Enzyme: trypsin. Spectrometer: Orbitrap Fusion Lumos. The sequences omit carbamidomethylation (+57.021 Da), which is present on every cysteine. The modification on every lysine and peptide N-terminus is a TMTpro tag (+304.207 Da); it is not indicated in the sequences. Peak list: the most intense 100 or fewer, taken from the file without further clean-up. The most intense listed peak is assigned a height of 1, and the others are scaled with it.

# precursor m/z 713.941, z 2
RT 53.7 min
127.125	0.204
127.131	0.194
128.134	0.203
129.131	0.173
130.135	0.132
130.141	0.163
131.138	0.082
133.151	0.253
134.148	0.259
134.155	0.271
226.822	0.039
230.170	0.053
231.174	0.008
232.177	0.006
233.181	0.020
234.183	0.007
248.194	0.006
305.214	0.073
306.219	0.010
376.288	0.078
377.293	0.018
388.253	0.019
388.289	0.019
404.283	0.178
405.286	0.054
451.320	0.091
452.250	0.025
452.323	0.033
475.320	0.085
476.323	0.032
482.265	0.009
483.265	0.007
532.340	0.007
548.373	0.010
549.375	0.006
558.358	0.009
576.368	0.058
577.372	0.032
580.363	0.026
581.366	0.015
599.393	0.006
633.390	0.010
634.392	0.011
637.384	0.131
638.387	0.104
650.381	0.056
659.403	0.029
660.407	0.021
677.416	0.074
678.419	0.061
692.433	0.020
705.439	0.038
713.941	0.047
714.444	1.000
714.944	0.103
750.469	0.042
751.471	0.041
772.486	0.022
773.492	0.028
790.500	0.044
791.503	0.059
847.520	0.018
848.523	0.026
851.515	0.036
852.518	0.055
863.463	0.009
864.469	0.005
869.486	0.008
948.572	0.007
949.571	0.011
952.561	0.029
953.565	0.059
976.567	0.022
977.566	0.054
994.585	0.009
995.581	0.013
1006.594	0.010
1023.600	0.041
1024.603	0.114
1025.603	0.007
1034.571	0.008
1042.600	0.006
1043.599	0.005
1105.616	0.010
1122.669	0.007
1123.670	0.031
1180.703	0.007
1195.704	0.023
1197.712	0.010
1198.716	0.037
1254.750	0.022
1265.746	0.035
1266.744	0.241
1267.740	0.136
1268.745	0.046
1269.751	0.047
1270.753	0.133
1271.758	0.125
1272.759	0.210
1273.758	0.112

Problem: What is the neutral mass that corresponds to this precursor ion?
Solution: The calculation (m/z − 1.00728) × 2 returns 1425.867 Da.

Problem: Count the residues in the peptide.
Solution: Its length is 8 residues.

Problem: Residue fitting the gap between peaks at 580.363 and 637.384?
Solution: Delta = 57.021; match: glycine (G) (residue mass 57.021).

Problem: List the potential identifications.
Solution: VATTIGEK (prob. 0.99)

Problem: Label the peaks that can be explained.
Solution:
reporter ion: 127.13
reporter ion: 127.13
reporter ion: 128.13
reporter ion: 129.13
reporter ion: 130.14
reporter ion: 130.14
reporter ion: 131.14
reporter ion: 133.15
reporter ion: 134.15
reporter ion: 134.16
whole tag: 305.21
whole tag iso1: 306.22
a1: 376.29
a1 iso1: 377.29
b1: 404.28
b1 iso1: 405.29
y1: 451.32
y1 iso1: 452.32
b2: 475.32
b2 iso1: 476.32
a3: 548.37
a3 iso1: 549.38
b3-18: 558.36
b3: 576.37
b3 iso1: 577.37
y2: 580.36
y2 iso1: 581.37
y3: 637.38
y3 iso1: 638.39
b4-18: 659.40
b4-18 iso1: 660.41
b4: 677.42
b4 iso1: 678.42
precursor^2: 713.94
y4: 750.47
y4 iso1: 751.47
b5-18: 772.49
b5: 790.50
b6: 847.52
y5: 851.52
a7: 948.57
y6: 952.56
b7: 976.57
y7: 1023.60

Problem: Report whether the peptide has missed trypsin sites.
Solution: Zero missed sites.